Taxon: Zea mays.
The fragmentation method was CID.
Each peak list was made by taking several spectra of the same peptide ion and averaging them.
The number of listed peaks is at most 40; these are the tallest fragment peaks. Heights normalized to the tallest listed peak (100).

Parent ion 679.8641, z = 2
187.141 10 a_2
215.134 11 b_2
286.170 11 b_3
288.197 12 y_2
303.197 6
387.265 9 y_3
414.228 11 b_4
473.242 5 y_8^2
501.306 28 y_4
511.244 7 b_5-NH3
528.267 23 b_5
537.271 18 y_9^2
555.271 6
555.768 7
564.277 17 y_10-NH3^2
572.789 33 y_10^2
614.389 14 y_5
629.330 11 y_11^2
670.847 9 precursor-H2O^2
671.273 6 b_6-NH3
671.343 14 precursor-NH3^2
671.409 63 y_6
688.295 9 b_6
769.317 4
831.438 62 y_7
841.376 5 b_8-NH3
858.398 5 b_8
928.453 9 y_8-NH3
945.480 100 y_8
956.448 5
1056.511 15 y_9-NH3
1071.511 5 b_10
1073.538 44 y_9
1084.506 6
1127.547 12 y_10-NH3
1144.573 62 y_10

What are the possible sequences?
TLAQNC[Carbamidomethyl]GLNVIR (confidence 99%)

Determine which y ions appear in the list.
y2, y3, y4, y5, y6, y7, y8, y9, y10 and y11.